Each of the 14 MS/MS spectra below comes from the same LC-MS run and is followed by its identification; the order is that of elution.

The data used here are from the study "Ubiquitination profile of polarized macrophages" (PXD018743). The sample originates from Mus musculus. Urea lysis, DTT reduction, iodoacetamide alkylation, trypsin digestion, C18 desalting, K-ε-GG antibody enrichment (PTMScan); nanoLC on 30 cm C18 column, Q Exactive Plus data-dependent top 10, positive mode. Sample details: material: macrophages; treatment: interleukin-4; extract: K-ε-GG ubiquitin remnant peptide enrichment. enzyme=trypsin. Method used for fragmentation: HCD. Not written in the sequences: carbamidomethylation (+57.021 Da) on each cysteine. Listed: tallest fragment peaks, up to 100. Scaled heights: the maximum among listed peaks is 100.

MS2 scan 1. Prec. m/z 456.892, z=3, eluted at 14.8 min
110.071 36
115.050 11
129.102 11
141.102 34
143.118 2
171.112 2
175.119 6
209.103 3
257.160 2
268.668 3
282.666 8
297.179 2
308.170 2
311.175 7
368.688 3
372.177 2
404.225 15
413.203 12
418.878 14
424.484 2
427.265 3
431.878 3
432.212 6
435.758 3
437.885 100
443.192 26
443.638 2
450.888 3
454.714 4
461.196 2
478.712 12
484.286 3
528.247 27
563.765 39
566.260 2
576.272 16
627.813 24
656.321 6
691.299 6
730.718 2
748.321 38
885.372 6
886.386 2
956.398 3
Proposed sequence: K[GG]AVAHGDGDTQR, 99%
Intensity explained: 48%
Bond coverage: 9 of 11
Fragment assignments:
y11^2+	563.765
y7	748.321
immonium H	110.071
y10^2+	528.247
y8^2+	443.192
y5	576.272
y3	404.225
y9^2+	478.712
b5^2+	311.175
y6	691.299
y8	885.372
y1	175.119
int. AH	209.103
b4	484.286
parent-H2O^3+	450.888
int. VAH	308.170
int. AV-CO	143.118
int. AV	171.112

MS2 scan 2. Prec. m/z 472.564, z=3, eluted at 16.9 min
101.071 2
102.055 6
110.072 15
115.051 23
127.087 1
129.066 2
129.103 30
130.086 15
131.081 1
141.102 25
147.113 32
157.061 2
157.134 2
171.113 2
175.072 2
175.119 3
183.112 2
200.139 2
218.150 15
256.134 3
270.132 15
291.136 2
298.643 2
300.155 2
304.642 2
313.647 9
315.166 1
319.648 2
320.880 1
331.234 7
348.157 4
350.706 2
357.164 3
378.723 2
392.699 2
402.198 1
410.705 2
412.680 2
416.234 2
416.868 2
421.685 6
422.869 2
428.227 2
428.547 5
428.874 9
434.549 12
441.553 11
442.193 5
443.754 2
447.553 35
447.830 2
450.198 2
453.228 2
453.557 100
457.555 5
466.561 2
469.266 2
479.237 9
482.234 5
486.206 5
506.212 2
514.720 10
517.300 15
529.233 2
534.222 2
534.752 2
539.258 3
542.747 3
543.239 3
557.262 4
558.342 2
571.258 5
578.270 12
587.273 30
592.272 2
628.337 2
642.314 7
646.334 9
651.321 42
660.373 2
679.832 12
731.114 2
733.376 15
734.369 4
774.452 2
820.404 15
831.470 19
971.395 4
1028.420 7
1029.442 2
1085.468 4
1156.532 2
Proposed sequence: K[GG]SEHSSEGELAK, 99%
Intensity explained: 35%
Bond coverage: 9 of 11
Fragment assignments:
y1	147.113
y11^2+	587.273
y1-H2O	129.103
y8	820.404
y5	517.300
y2	218.150
y7	733.376
immonium H	110.072
y1-NH3	130.086
b4-H2O	578.270
y9^2+	479.237
y6	646.334
y3	331.234
immonium E	102.055
b3-NH3	442.193
parent-H2O^3+	466.561
b7^2+	450.198
b4^2+	298.643
y10-H2O^2+	534.752
int. GEL	300.155
b9-H2O^2+	534.222
y2-H2O	200.139
y6-H2O	628.337
y8^2+	410.705
y6-NH3^2+	315.166
y8-NH3^2+	402.198

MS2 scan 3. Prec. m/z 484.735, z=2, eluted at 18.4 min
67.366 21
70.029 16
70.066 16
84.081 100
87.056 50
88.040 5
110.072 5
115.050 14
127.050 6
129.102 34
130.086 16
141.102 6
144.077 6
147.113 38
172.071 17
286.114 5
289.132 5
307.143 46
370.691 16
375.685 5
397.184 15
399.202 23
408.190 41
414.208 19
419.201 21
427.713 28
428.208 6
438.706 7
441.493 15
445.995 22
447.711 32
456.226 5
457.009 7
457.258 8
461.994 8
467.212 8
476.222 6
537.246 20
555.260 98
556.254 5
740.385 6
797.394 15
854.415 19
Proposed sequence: NGK[GG]FTCK, 99%
Intensity explained: 72%
Bond coverage: 6 of 6
Fragment assignments:
immonium K-NH3	84.081
y4	555.260
a1	87.056
y2	307.143
y3	408.190
y1	147.113
y1-H2O	129.102
y6^2+	427.713
y5^2+	399.202
y6-NH3^2+	419.201
y4-H2O	537.246
b3	414.208
y6	854.415
b2	172.071
y1-NH3	130.086
b3-NH3	397.184
y5	797.394
parent-NH3^2+	476.222
a2	144.077
y2-H2O	289.132

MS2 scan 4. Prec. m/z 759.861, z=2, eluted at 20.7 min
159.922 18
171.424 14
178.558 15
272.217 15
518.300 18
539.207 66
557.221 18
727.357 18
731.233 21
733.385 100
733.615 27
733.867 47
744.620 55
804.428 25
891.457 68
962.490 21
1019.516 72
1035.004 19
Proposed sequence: [Gln->pyro-Glu]-QTEGTGASASQK[GG]TR, 90%
Intensity explained: 61%
Bond coverage: 6 of 13
Fragment assignments:
y5	733.385
y9	1019.516
y7	891.457
b6-H2O	539.207
y6	804.428
y8	962.490
b6	557.221
y3	518.300

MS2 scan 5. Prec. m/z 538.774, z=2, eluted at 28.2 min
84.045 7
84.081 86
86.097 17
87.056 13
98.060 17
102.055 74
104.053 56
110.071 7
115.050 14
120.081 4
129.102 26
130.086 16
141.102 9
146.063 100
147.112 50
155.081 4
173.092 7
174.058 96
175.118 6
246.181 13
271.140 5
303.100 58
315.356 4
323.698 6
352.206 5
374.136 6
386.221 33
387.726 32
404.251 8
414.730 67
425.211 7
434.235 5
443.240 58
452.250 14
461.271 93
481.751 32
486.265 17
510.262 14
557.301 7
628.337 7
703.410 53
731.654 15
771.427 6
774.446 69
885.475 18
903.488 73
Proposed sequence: [Acetyl]-MEAK[GG]GGTVK, 99%
Intensity explained: 78%
Bond coverage: 7 of 8
Fragment assignments:
a1	146.063
b1	174.058
y5	461.271
immonium K-NH3	84.081
immonium E	102.055
y8	903.488
y7	774.446
b2	303.100
y8-H2O^2+	443.240
immonium M	104.053
y6	703.410
y1	147.112
y7^2+	387.726
y1-H2O	129.102
y8-H2O	885.475
y1-NH3	130.086
int. GG	115.050
y8^2+	452.250
y2	246.181
int. GG-CO	87.056
y4	404.251
immonium E-H2O	84.045
b3	374.136
y6^2+	352.206

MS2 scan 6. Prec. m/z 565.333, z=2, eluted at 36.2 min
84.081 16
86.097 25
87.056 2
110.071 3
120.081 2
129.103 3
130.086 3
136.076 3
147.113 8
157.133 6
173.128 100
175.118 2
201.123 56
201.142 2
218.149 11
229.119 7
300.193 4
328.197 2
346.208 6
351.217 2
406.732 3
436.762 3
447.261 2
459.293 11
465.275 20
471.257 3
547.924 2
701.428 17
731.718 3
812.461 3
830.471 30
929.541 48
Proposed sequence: SIVEK[GG]IQAK, 99%
Intensity explained: 92%
Bond coverage: 7 of 8
Fragment assignments:
a2	173.128
b2	201.123
y7	929.541
y6	830.471
immonium L/I	86.097
y7^2+	465.275
y5	701.428
immonium K-NH3	84.081
y2	218.149
y4	459.293
y1	147.113
int. VE	229.119
y3	346.208
b3	300.193
y1-NH3	130.086
y1-H2O	129.103
y6-H2O^2+	406.732
y6-H2O	812.461
int. VEK[GG]	471.257
y5^2+	351.217
y3-H2O	328.197

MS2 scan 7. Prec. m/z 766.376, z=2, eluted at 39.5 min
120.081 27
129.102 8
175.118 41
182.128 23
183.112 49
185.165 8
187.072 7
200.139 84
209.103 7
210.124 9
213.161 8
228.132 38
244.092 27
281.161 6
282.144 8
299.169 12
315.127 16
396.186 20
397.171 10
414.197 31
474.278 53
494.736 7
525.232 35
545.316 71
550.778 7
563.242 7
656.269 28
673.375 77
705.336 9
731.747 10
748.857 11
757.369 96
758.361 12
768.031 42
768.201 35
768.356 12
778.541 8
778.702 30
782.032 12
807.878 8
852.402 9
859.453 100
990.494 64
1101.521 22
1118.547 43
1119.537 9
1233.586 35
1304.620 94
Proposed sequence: QVADQMWQAGK[GG]R, 99%
Intensity explained: 73%
Bond coverage: 9 of 11
Fragment assignments:
y6	859.453
parent-H2O^2+	757.369
y10	1304.620
a2	200.139
y5	673.375
y4	545.316
y7	990.494
y3	474.278
y8	1118.547
y1	175.118
b2	228.132
y9	1233.586
b5-NH3	525.232
b4	414.197
b6-NH3	656.269
int. DQ	244.092
y8-NH3	1101.521
b4-H2O	396.186
b3	299.169
b4-NH3	397.171
b2-H2O	210.124
b3-NH3	282.144
int. AD	187.072
b3-H2O	281.161

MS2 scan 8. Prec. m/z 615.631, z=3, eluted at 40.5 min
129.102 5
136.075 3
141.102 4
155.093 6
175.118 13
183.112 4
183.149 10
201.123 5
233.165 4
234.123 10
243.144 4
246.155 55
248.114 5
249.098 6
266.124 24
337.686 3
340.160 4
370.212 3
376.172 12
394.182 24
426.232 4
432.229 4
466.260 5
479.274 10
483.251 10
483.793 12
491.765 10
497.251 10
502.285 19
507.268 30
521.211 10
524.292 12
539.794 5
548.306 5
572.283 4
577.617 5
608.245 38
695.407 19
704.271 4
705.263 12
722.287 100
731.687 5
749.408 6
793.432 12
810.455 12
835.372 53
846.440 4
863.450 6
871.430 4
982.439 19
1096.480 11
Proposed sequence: HQQIK[GG]NFLNSCDAR, 99%
Intensity explained: 68%
Bond coverage: 11 of 13
Fragment assignments:
y6	722.287
y2	246.155
y7	835.372
y5	608.245
b4	507.268
b3	394.182
b2	266.124
y8	982.439
y1	175.118
b3-H2O	376.172
y6-NH3	705.263
y9	1096.480
y4	521.211
b7-NH3^2+	497.251
a4	479.274
b2-NH3	249.098
b6	863.450
b5	749.408
b2-H2O	248.114
b6^2+	432.229
y6-H2O	704.271

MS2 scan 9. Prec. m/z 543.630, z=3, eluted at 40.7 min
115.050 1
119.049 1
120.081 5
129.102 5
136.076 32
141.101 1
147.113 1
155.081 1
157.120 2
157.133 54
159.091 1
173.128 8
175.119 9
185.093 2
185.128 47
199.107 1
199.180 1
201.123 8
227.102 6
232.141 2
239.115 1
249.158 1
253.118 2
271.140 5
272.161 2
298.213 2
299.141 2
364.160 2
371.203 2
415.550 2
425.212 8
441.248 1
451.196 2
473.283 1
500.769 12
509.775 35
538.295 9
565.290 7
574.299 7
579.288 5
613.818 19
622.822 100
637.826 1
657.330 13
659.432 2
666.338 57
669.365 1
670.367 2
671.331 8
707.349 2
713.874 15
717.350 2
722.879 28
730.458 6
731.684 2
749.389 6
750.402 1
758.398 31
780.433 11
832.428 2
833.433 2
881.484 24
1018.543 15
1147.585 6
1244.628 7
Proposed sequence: LALSPEHTK[GG]LSYR, 99%
Intensity explained: 89%
Bond coverage: 11 of 12
Fragment assignments:
y9^2+	622.822
y10^2+	666.338
a2	157.133
b2	185.128
y7^2+	509.775
immonium Y	136.076
y12^2+	758.398
y11^2+	722.879
y6	881.484
y9-H2O^2+	613.818
y11-H2O^2+	713.874
y7	1018.543
y10-H2O^2+	657.330
y7-H2O^2+	500.769
y5	780.433
y4	538.295
y1	175.119
int. LS	201.123
y3	425.212
int. LS-CO	173.128
y8^2+	574.299
y9	1244.628
y8-H2O^2+	565.290
int. PE	227.102
y8	1147.585
y12-H2O^2+	749.389
int. ALS	272.161
int. SP	185.093
int. PEH	364.160
int. PEHTK[GG]	707.349
int. SPEH	451.196
b3	298.213
y6^2+	441.248
int. PE-CO	199.107
int. HT	239.115

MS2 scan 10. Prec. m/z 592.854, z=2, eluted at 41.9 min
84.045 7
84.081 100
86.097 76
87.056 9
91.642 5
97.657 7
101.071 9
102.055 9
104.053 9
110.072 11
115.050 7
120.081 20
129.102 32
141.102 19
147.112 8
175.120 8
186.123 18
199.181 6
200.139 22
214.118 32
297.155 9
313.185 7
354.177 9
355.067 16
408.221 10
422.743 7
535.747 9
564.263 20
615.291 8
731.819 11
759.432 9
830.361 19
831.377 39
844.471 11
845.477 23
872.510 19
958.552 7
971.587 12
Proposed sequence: NVVLEQLK[GG]K, 99%
Intensity explained: 53%
Bond coverage: 4 of 8
Fragment assignments:
immonium K-NH3	84.081
immonium L/I	86.097
y1-H2O	129.102
b2	214.118
y6	872.510
a2	186.123
y7	971.587
immonium Q	101.071
y5	759.432
a1	87.056
immonium E	102.055
y1	147.112
b3	313.185
immonium E-H2O	84.045

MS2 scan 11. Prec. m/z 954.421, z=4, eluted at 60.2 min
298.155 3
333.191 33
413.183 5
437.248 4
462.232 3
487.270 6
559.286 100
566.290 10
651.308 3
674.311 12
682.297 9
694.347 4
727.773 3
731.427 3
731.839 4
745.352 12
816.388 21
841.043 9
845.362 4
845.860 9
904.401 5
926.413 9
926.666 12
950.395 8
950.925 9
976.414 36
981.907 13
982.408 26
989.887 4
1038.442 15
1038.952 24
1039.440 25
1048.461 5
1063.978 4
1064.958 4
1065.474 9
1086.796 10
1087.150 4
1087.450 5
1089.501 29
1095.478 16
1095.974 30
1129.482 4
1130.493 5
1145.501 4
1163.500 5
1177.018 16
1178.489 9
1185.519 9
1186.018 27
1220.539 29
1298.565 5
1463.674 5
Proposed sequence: LVSHEQCM[Oxidation]QPHYYGSEINYK[GG]MLCAADPEWK, 99%
Intensity explained: 71%
Bond coverage: 19 of 29
Fragment assignments:
y4	559.286
y8	976.414
y2	333.191
b18^2+ isotope	1095.974
y9	1089.501
y10	1220.539
b16^2+ isotope	982.408
b17^2+ isotope	1038.952
y7	816.388
b19^2+	1177.018
b18^2+	1095.478
b17^2+	1038.442
b16^2+	981.907
y6	745.352
y5	674.311
b5	566.290
b9-CH4SO	1065.474
b11^2+	682.297
int. K[GG]ML	487.270
int. PEW	413.183
b9 isotope	1130.493
b9	1129.482
b6	694.347
b4	437.248
y11^2+	731.839
b13^2+	845.362
y3	462.232

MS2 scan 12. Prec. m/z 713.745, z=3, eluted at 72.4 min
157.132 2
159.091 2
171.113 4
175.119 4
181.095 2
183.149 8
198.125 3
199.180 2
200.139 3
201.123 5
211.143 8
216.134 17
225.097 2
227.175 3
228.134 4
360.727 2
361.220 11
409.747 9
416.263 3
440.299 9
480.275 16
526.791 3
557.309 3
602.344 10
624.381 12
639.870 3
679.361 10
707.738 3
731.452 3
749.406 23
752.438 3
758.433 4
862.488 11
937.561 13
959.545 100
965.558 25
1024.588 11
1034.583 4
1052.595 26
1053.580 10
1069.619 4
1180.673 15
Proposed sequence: GLLRPSPPFSKPLFWAGLR, 99%
Intensity explained: 87%
Bond coverage: 13 of 18
Fragment assignments:
y8	959.545
b10	1052.595
b9	965.558
y6	749.406
int. SK	216.134
y8^2+	480.275
b11	1180.673
a9	937.561
b6	624.381
y7	862.488
b7^2+	361.220
a10	1024.588
y5	602.344
b4	440.299
b8^2+	409.747
int. PL	211.143
int. PL-CO	183.149
y1	175.119
b10-H2O	1034.583
b2	171.113
y13^2+	758.433
int. PPFSK	557.309
y4	416.263
b10^2+	526.791
parent-H2O^3+	707.738
int. SK-H2O	198.125
int. LL	227.175
int. LL-CO	199.180
immonium W	159.091

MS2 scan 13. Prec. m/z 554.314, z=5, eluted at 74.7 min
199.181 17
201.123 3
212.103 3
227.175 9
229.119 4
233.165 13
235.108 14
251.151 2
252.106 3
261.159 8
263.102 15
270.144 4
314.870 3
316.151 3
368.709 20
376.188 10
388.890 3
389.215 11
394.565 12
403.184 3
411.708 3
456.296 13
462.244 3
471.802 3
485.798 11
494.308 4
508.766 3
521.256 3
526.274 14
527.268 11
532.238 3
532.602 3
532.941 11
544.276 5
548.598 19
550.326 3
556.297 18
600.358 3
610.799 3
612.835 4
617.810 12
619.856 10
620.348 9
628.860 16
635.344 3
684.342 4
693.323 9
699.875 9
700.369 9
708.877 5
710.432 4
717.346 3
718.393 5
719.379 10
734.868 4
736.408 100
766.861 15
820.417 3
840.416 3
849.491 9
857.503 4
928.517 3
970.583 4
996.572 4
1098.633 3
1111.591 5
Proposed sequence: ALKHLFFIQTGISSIDFIPLHNQK, 99%
Intensity explained: 61%
Bond coverage: 14 of 23
Fragment assignments:
y6	736.408
y6^2+	368.709
y9^2+	556.297
b11^2+	628.860
int. DF	263.102
int. DF-CO	235.108
y4	526.274
int. LF-CO	233.165
b8^2+	485.798
y3	389.215
b11-H2O^2+	619.856
int. IDF	376.188
y6-NH3	719.379
b11-NH3^2+	620.348
y7	849.491
y12^2+	699.875
int. LF	261.159
y9	1111.591
int. ID	229.119
b8	970.583
y10^2+	612.835
b7	857.503
y8	996.572
b6	710.432
b9	1098.633
int. SID	316.151
int. PLHN	462.244
int. SSID	403.184
int. IS	201.123
b10^2+	600.358
int. HL	251.151

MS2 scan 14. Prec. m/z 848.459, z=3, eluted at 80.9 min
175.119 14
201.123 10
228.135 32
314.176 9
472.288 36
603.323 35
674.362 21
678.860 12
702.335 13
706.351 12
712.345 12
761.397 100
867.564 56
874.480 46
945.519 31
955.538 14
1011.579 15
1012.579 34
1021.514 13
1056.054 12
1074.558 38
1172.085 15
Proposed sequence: VQESLAK[GG]STQVALEALSAMPTVR, 90%
Intensity explained: 65%
Bond coverage: 10 of 22
Fragment assignments:
y7	761.397
y8	874.480
y10	1074.558
y4	472.288
y5	603.323
b2	228.135
y9	945.519
y6	674.362
y1	175.119
b12^2+	678.860
int. SL	201.123